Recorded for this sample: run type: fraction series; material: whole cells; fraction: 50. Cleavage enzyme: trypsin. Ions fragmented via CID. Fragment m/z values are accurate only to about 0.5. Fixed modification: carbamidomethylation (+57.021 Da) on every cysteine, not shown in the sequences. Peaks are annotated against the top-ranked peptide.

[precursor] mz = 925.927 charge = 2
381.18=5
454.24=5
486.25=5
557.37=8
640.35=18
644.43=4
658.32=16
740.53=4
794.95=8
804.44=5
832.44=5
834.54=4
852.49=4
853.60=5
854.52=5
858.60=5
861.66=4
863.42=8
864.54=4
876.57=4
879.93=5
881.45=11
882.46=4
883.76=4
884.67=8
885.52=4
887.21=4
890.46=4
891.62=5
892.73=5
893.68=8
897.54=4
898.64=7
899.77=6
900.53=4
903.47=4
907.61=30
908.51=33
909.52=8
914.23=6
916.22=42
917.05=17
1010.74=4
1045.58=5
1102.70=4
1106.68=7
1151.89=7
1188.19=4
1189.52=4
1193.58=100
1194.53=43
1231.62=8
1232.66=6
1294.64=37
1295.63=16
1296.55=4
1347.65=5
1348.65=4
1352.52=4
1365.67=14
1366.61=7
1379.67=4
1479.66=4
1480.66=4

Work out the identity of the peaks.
{"1193.58": "y10", "1194.53": "y10 isotope", "1294.64": "y11", "640.35": "b7-18", "1295.63": "y11 isotope", "658.32": "b7", "1365.67": "y12", "881.45": "y16-18^2+", "557.37": "b6", "1366.61": "y12 isotope", "1347.65": "y12-18", "454.24": "y4", "486.25": "b5", "832.44": "y7", "1296.55": "b12", "1379.67": "b13-18"}

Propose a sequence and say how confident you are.
AADDLATPYTNYTSGYK
Probability correct: 99%
Other possibilities: none

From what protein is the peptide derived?
Uncharacterized protein (CHLRE_12g500450v5, A0A2K3D396), residues 809 to 825.

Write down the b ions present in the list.
b5, b6, b7 and b12.

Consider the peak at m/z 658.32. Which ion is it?
That's b7 at m/z 658.32, in other words the first 7 residues (AADDLAT), charge 1+.